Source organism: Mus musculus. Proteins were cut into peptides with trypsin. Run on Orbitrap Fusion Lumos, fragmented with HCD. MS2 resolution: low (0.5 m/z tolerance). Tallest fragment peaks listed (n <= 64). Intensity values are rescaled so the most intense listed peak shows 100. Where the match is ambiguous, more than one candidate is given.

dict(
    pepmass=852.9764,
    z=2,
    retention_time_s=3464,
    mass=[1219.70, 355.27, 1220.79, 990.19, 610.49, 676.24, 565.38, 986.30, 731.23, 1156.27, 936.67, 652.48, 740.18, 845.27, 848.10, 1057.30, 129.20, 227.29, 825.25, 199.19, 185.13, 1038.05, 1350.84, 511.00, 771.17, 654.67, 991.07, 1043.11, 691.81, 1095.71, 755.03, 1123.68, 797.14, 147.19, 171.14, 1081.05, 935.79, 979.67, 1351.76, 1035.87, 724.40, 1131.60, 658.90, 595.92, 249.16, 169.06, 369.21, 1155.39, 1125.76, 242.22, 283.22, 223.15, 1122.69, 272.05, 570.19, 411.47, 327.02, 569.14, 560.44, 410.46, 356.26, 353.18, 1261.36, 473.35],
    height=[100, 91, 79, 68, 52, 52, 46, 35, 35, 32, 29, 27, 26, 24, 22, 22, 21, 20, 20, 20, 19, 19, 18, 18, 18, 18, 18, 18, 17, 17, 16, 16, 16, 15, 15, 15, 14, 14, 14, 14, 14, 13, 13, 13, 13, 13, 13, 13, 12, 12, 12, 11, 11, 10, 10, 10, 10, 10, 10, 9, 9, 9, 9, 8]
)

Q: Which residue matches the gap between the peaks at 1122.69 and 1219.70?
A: The gap amounts to 97.01; the matching residue is proline (P) at residue mass 97.05.

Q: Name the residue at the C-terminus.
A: Lysine, symbol K.

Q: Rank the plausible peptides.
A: LLQMPSVVNYSGLRK, probability 99%

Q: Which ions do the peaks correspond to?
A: 147.19 y1; 473.35 y4; 560.44 y5; 936.67 y8; 1122.69 y10; 1219.70 y11; 610.49 y11(2+); 1350.84 y12; 676.24 y12(2+); 740.18 y13(2+); 227.29 b2; 355.27 b3; 129.20 y1-H2O; 731.23 y13-H2O(2+); 565.38 b5-H2O; 652.48 b6-H2O; 199.19 a2; 356.26 b3 isotope; 1220.79 y11 isotope; 1351.76 y12 isotope

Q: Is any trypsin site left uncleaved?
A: The number of missed sites is 1: after R14.

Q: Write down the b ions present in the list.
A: b2 and b3.

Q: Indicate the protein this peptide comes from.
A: Inverted formin-2 (Inf2, Q0GNC1), residues 41 to 55.

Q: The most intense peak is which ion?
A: The signal at m/z 1219.70 corresponds to y11, namely the last 11 residues (PSVVNYSGLRK), charge 1+.